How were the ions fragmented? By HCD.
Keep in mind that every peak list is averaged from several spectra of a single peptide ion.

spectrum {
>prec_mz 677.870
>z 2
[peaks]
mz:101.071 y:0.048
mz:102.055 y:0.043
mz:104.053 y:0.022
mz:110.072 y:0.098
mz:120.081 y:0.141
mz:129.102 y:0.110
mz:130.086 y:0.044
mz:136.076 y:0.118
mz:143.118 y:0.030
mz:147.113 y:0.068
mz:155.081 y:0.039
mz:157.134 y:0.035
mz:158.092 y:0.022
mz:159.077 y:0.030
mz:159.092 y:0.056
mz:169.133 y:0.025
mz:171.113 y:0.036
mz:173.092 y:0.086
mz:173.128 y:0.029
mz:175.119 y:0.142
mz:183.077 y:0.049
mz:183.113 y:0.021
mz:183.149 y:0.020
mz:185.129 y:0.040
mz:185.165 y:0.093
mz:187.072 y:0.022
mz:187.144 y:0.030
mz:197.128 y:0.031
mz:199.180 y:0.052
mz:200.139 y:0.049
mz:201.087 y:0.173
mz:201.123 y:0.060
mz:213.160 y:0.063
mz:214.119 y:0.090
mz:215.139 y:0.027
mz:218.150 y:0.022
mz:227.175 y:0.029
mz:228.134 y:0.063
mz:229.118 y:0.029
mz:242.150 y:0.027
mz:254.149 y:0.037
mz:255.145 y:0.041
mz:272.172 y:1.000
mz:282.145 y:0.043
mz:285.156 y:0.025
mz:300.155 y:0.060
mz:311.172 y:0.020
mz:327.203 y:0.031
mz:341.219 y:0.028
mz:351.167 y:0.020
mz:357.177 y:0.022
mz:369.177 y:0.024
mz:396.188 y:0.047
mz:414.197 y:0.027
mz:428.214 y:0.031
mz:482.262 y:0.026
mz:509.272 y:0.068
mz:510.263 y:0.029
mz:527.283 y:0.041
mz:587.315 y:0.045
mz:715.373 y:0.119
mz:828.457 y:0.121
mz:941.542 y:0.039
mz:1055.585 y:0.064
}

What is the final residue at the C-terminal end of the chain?
Arginine (R).

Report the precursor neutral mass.
Mass (neutral) 1353.725 Da, computed as (m/z − 1.00728) × 2.

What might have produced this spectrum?
EAVNLIQSLDPR 99%

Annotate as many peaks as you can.
272.172: y2
201.087: b2
175.119: y1
828.457: y7
715.373: y6
214.119: int. VN
173.092: a2
509.272: b5-H2O
1055.585: y9
228.134: int. NL
201.123: int. SL
300.155: b3
199.180: int. LI-CO
200.139: int. NL-CO
183.077: b2-H2O
101.071: Imm-Q
396.188: b4-H2O
587.315: y5
102.055: a1
282.145: b3-H2O
255.145: y2-NH3
527.283: b5
941.542: y8
171.113: int. AV
327.203: int. VNL
143.118: int. AV-CO
173.128: int. SL-CO
227.175: int. LI
229.118: int. LD
341.219: int. NLI
414.197: b4
242.150: int. IQ
285.156: int. AVN
158.092: y1-NH3
183.113: int. SL-H2O

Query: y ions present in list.
y1, y2, y5, y6, y7, y8 and y9.

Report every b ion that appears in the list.
b2, b3, b4 and b5.